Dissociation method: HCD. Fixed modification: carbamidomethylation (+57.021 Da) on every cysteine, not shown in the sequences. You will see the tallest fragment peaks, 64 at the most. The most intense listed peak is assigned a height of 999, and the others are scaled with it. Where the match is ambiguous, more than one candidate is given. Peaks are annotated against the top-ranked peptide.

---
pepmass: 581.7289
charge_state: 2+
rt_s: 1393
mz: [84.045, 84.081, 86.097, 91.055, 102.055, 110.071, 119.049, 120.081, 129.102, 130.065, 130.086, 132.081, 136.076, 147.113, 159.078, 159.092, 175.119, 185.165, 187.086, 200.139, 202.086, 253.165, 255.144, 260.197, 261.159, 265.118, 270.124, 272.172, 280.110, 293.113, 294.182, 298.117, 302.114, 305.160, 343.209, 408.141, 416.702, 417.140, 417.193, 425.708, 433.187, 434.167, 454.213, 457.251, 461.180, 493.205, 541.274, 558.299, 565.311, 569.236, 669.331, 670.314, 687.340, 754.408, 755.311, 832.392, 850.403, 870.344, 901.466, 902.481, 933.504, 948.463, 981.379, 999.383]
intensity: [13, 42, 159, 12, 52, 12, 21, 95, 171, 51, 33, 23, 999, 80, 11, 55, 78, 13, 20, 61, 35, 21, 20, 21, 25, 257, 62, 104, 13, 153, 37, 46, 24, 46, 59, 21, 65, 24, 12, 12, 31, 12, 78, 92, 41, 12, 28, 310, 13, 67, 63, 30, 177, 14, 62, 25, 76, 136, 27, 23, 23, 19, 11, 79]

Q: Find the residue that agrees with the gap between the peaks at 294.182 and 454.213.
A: Taking the difference yields 160.031, in agreement with cysteine (C) with carbamidomethylation, residue mass 160.031.

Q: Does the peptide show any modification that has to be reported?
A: The answer is no.

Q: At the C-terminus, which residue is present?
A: K = lysine.

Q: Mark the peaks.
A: 147.11 is y(1) | 294.18 is y(2) | 454.21 is y(3) | 569.24 is y(4) | 755.31 is y(5) | 870.34 is y(6) | 999.38 is y(7) | 293.11 is b(2) | 408.14 is b(3) | 129.10 is y(1)-H2O | 130.09 is y(1)-NH3 | 981.38 is y(7)-H2O | 265.12 is a(2) | 302.11 is internal DW | 417.14 is internal DWD | 84.05 is imm(E-H2O) | 84.08 is imm(K-NH3) | 102.06 is imm(E) | 120.08 is imm(F) | 136.08 is imm(Y) | 159.09 is imm(W)

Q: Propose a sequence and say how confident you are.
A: YEDWDCFK
How sure: 99%
Other candidates: -

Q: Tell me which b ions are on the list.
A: b2 and b3.

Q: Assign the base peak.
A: m/z 136.076 is identified as imm(Y), representing the immonium ion of tyrosine.